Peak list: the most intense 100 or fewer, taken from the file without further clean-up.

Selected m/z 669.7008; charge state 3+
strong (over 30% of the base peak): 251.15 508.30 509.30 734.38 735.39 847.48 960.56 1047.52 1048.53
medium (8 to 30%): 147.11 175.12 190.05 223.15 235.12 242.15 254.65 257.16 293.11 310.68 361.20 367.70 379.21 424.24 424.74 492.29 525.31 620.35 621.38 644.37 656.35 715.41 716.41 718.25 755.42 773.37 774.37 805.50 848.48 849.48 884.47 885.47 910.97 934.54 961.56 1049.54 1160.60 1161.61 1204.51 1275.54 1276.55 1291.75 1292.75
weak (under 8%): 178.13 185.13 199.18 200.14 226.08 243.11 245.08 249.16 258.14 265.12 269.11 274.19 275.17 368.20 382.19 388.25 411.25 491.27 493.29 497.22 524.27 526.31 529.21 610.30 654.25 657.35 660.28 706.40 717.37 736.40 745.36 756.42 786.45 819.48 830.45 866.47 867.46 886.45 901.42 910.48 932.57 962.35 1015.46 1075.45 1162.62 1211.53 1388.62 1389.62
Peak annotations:
- 147.11: y1 +K
- 275.17: y2 +Q
- 388.25: y3 +L
- 525.31: y4 +H
- 656.35: y5 +M
- 755.42: y6 +V
- 884.47: y7 +E
- 1047.52: y8 +Y
- 524.27: y8^2
- 1160.60: y9 +L
- 251.15: b2 +HL
- 379.21: b3 +Q
- 492.29: b4 +L
- 620.35: b5 +Q
- 310.68: b5^2
- 734.38: b6 +N
- 367.70: b6^2
- 847.48: b7 +L
- 424.24: b7^2
- 960.56: b8 +L
- 257.16: y2-18
- 258.14: y2-17
- 866.47: y7-18
- 361.20: b3-18
- 717.37: b6-17
- 830.45: b7-17
- 223.15: a2
- 706.40: a6
- 932.57: a8
- 242.15: LQ internal
- 243.11: QN internal
- 265.12: YE-28 internal
- 269.11: MH internal
- 293.11: YE internal
- 382.19: MHL internal
- 497.22: EVMH internal
- 424.74: b7^2 13C
- 526.31: y4 13C
- 657.35: y5 13C
- 735.39: b6 13C
- 736.40: b6 13C2
- 756.42: y6 13C
- 848.48: b7 13C
- 849.48: b7 13C2
- 885.47: y7 13C
- 961.56: b8 13C
- 1048.53: y8 13C
- 1049.54: y8 13C2
- 1161.61: y9 13C
- 1162.62: y9 13C2
Top hit: HLQLQNLLYEVMHLQK, probability 0.99
Modifications: none | Monoisotopic mass: 2006.0772 Da | Share of listed intensity explained: 62% | Bond coverage: 14 of 15 | Protein: THO complex subunit 5 (THOC5, Q13769) | Position in protein: 127-142 | Protein's organism: Homo sapiens | Neutral mass: 2006.081 Da | Stretches of unproven order: H1-L2

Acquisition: The biological source of the sample is Homo sapiens. Recorded for this sample: strain: LoVo. Fragmentation was done with HCD.